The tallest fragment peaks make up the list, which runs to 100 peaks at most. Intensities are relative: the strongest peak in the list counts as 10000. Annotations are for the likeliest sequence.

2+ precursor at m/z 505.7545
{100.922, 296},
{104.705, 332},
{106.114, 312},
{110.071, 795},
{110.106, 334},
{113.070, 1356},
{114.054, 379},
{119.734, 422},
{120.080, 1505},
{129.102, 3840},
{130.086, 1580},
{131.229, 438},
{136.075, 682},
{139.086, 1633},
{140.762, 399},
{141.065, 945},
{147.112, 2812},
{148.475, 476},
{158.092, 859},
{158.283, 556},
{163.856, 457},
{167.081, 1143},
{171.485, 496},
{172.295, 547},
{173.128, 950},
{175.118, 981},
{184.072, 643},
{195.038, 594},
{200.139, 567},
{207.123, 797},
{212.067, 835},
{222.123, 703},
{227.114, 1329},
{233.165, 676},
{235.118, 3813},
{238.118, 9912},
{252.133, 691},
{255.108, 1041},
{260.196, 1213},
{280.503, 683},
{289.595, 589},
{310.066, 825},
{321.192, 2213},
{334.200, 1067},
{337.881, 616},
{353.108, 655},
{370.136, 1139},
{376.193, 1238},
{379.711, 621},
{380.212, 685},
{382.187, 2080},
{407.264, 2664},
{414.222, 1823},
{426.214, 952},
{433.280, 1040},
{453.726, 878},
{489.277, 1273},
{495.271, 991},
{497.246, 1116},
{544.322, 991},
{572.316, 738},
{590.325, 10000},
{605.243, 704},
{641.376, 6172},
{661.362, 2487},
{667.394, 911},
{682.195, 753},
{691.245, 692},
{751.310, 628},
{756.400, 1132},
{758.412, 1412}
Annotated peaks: 147.112 is y1 +K; 260.196 is y2 +I; 407.264 is y3 +F; 544.322 is y4 +H; 641.376 is y5 +P; 321.192 is y5^2; 756.400 is y6 +D; 141.065 is b1 +(+26)-N; 255.108 is b2 +N; 370.136 is b3 +D; 751.310 is b6 +PHF; 129.102 is y1-18; 130.086 is y1-17; 353.108 is b3-17; 113.070 is a1; 227.114 is a2; 497.246 is prec-17^2; 382.187 is PHF internal; 495.271 is PHFI internal; 110.071 is Imm-H; 120.080 is Imm-F
Peptide call: (+26)-NNDPHFIK
Estimated probability: 90%
Calculated mass: 1009.4981 Da
Mass error: -3.6 ppm
Share of listed intensity explained: 37%
Protein: Lipoprotein (Fjoh_3984, A5FCS9)
Residues: 26-33
Taxon: Flavobacterium johnsoniae
Residues whose order the peaks leave open: none

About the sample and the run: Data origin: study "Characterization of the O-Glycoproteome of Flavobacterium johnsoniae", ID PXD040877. The specimen is from Flavobacterium johnsoniae UW101. Sample details: strain: UW101; extract: SDS-PAGE gel bands, trypsin digest. The digestion used trypsin. Instrument of acquisition: Orbitrap Fusion Lumos.